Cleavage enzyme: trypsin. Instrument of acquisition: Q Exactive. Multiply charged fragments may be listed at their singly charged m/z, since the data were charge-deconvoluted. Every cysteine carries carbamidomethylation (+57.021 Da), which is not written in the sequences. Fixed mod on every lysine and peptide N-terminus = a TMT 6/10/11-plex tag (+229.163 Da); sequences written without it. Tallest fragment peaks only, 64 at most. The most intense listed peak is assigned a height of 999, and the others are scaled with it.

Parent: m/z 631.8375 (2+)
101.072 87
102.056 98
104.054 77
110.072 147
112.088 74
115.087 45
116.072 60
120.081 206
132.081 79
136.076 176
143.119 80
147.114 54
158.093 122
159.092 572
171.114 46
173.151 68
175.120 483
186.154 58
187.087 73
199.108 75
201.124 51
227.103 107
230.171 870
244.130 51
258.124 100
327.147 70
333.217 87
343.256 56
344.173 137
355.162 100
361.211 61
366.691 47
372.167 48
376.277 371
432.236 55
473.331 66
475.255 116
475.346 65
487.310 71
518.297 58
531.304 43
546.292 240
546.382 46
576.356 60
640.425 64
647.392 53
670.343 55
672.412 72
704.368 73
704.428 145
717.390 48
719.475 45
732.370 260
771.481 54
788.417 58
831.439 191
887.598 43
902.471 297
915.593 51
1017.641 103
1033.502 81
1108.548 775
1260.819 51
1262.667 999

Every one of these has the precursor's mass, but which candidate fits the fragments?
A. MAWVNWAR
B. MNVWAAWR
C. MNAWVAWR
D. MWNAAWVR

MNAWVAWR, candidate C.

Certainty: near certain
Ions assigned:
y1 175.120
y3 432.236
y4 531.304
y5 717.390
y6 788.417
b1 361.211
b2 475.255
b3 546.292
b4 732.370
b5 831.439
b6 902.471
y1-NH3 158.093
y2-NH3 344.173
a1 333.217
a3 518.297
precursor 1262.667
NAW internal 372.167
Imm-M 104.054
Imm-R-NH3 112.088
Imm-W 159.092
intact tag 230.171